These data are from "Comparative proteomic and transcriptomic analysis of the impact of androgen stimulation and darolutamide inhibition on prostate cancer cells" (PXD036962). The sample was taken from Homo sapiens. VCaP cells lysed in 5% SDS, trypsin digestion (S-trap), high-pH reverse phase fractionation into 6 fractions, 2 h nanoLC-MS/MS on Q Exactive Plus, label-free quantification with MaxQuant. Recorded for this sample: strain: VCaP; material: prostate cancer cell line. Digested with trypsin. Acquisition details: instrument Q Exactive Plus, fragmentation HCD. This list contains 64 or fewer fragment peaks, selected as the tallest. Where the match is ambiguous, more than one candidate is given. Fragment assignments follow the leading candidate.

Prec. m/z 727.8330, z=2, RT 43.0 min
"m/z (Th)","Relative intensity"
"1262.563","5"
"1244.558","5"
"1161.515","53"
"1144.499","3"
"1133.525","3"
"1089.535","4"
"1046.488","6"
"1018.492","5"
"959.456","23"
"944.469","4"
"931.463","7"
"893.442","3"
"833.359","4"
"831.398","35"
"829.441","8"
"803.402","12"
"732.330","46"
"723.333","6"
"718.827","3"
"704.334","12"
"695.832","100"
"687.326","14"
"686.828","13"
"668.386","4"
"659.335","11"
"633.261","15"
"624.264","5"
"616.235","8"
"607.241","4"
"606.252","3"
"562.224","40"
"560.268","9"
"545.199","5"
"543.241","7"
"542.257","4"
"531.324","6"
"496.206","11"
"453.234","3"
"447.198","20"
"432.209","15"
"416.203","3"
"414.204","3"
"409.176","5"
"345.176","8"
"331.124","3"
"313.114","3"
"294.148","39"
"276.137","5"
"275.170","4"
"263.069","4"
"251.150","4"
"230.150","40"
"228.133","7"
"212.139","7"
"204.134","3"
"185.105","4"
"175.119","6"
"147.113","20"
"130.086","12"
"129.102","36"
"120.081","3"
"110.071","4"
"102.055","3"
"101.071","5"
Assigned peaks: y1 147.113, y2 294.148, y3 409.176, y4 496.206, y5 624.264, y6 723.333, y8 893.442, b1 185.105, b3 447.198, b4 562.224, b5 633.261, b6 732.330, b7 831.398, b7(2+) 416.203, b8 959.456, b9 1046.488, b10 1161.515, y1-H2O 129.102, y1-NH3 130.086, y2-CH4SO 230.150, y2-H2O 276.137, y3-CH4SO 345.176, y4-CH4SO 432.209, y5-CH4SO 560.268, y5-H2O 606.252, y5-NH3 607.241, y6-CH4SO 659.335, y8-CH4SO 829.441, y9-CH4SO 944.469, b4-NH3 545.199, b5-NH3 616.235, b10-NH3 1144.499, b11-CH4SO 1244.558, a6 704.334, a7 803.402, a8 931.463, a9 1018.492, a10 1133.525, p-CH4SO(2+) 695.832, p-H2O(2+) 718.827, int VQ 228.133, int DM(+15.99) 263.069, int QSD-H2O 313.114, int QSD 331.124, imm(Q) 101.071, imm(F) 120.081
Leading candidate: (+27.99)-RFDDAVVQSDM(+15.99)K - 85%
Theoretical neutral mass: 1453.6507 Da | Intensity explained: 87% | Bonds covered: 10 of 11 | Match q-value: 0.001 | Protein: Heat shock cognate 71 kDa protein (HSPA8, P11142) | Taxon: Homo sapiens | Residues the ladder does not order: F2-D3